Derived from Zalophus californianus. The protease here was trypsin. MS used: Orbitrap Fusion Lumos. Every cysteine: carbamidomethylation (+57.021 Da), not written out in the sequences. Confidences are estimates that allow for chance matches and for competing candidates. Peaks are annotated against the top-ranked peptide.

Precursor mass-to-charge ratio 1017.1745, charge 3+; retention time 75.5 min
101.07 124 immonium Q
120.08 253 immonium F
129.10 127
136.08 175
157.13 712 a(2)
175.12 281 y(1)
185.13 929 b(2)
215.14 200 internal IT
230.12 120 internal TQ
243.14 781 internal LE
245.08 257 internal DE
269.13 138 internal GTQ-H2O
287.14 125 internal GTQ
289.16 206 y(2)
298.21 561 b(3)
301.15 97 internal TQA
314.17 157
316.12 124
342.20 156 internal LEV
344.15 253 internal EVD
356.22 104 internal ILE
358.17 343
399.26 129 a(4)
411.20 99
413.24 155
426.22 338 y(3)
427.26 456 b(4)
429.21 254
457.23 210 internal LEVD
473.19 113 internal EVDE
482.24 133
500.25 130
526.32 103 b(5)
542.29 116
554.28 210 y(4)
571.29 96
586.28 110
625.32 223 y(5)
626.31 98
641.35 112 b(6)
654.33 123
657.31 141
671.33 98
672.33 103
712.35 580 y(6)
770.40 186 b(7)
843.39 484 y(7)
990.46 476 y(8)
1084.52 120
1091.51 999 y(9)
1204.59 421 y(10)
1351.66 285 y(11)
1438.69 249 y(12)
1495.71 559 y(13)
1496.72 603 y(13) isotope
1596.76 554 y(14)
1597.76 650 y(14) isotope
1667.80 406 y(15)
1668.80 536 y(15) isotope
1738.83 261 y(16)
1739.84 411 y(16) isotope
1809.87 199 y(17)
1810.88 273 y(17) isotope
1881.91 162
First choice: AILEVDEIGTQAAAATGSFITFMSAQHNR
Confidence: secure, 99%
Not ruled out: none found
Modifications: none
Elemental formula: C132H209N37O44S
Explained intensity: 84%
Cleavages seen: 23 of 28
Organism: Zalophus californianus
Residues the ladder does not order: A1-I2, I8-A12